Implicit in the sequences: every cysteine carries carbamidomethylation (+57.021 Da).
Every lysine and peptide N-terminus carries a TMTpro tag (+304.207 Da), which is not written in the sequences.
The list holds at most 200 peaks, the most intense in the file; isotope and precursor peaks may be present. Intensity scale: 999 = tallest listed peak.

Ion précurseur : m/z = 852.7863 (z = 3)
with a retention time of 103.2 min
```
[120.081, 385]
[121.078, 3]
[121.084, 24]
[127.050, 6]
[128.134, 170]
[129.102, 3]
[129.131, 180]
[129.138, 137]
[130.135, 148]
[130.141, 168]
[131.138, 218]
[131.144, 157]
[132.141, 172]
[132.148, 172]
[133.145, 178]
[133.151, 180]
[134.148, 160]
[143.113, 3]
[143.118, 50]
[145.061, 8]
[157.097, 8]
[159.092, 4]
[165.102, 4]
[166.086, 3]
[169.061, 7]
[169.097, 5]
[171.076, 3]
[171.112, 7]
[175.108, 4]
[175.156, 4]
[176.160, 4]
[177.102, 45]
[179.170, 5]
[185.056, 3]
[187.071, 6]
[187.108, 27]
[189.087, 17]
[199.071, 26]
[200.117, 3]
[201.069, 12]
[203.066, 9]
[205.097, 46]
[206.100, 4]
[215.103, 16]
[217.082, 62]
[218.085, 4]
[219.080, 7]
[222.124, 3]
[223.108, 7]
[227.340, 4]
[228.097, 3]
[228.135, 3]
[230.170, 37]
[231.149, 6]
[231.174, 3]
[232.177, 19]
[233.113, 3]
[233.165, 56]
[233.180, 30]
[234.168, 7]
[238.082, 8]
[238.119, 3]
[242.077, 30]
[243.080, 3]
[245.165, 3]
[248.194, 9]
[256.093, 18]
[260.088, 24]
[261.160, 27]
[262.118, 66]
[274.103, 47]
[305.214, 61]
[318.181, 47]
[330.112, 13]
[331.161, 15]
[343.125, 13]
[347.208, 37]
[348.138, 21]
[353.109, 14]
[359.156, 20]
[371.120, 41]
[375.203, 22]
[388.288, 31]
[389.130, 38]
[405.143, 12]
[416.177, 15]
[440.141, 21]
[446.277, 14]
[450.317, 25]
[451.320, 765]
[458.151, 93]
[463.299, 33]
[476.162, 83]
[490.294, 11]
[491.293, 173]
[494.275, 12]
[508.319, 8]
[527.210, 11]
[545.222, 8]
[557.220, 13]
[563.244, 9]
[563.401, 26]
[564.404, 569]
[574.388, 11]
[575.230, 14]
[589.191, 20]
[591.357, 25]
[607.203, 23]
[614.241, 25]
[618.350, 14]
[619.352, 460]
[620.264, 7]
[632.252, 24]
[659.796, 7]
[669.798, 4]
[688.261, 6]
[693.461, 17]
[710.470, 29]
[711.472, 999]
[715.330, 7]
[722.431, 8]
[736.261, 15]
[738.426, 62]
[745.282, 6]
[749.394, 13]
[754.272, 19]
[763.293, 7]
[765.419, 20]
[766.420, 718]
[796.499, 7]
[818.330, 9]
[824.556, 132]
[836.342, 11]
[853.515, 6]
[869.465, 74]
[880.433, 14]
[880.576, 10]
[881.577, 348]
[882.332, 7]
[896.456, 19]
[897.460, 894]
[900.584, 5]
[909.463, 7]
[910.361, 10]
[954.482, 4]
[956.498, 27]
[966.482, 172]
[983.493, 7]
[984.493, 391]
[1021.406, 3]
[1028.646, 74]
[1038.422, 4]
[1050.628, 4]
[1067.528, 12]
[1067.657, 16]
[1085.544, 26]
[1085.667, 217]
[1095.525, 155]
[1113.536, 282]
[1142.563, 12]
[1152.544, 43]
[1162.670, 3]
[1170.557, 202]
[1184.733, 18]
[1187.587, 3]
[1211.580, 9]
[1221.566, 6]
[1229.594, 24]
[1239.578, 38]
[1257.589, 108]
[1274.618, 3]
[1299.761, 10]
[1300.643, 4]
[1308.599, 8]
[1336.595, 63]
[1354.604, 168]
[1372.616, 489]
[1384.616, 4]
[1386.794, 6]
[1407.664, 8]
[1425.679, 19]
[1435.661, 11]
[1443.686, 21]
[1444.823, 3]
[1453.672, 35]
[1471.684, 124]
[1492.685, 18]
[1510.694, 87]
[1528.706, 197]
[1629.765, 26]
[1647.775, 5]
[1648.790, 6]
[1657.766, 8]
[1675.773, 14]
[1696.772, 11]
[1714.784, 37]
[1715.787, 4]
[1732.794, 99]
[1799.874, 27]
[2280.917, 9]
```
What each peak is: 451.320: y1 +K, 564.404: y2 +L, 711.472: y3 +F, 824.556: y4 +I, 881.577: y5 +G, 1028.646: y6 +F, 1085.667: y7 +G, 1184.733: y8 +V, 1299.761: y9 +D, 1386.794: y10 +S, 491.293: b1 +W, 619.352: b2 +Q, 766.420: b3 +F, 897.460: b4 +M, 984.493: b5 +S, 1113.536: b6 +E, 1170.557: b7 +G, 1257.589: b8 +S, 1372.616: b9 +D, 1471.684: b10 +V, 1528.706: b11 +G, 1675.773: b12 +F, 1732.794: b13 +G, 693.461: y3-H2O, 749.394: b3-NH3, 880.433: b4-NH3, 966.482: b5-H2O, 1095.525: b6-H2O, 1152.544: b7-H2O, 1239.578: b8-H2O, 1354.604: b9-H2O, 1453.672: b10-H2O, 1510.694: b11-H2O, 1657.766: b12-H2O, 1714.784: b13-H2O, 463.299: a1, 591.357: a2, 738.426: a3, 869.465: a4, 956.498: a5, 1085.544: a6, 1142.563: a7, 1229.594: a8, 1443.686: a10, 1647.775: a12, 127.050: GS-H2O internal, 129.102: VG-CO internal, 143.118: GI-CO internal, 145.061: GS internal, 157.097: VG internal, 169.061: EG-H2O internal, 171.112: GI internal, 177.102: GF-CO internal, 185.056: SD-H2O internal, 187.071: EG internal, 187.108: DV-CO internal, 189.087: SE-CO internal, 199.071: SE-H2O internal, 201.069: MS-H2O internal, 203.066: SD internal, 205.097: GF internal, 215.103: DV internal, 217.082: SE internal, 219.080: MS internal, 233.165: IF-CO internal, 242.077: GSD-H2O internal, 256.093: SEG-H2O internal, 260.088: GSD internal, 261.160: IF internal, 262.118: GFG internal, 274.103: SEG internal, 318.181: FGI internal, 359.156: GSDV internal, 375.203: GFGI internal, 389.130: EGSD internal, 405.143: MSEG internal, 120.081: immonium F, 159.092: immonium W, 305.214: tag ion, 128.134: tag reporter, 129.131: tag reporter, 129.138: tag reporter, 130.135: tag reporter, 130.141: tag reporter, 131.138: tag reporter, 131.144: tag reporter, 132.141: tag reporter, 132.148: tag reporter, 133.145: tag reporter, 133.151: tag reporter, 134.148: tag reporter, 121.084: immonium F 13C, 206.100: GF internal 13C, 218.085: SE internal 13C, 234.168: IF-CO internal 13C, 243.080: GSD-H2O internal 13C, 1648.790: a12 13C, 1715.787: b13-H2O 13C
Ranking: {"WQFMSEGSDVGFGIFLK": "near certain"}
Calculated mass: 2555.3380 Da; Bond coverage: 16 of 16; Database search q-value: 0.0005; Source protein: SEC14-like protein 2 (Sec14l2, Q99MS0); Position in protein: 305-321; Species: Rattus norvegicus; Precursor neutral mass: 2555.337 Da; Order not fixed by the main ion series: none

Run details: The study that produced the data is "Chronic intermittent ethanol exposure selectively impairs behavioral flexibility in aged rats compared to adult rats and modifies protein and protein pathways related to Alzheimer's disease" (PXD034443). Sample source (organism): Rattus norvegicus. The sample: material: hippocampus; time: aged (70 weeks old at start); tmt mix: ethanol gavage and water gavage rats; fraction: 5. Peptides were produced with trypsin as the protease. Instrument | Q Exactive HF.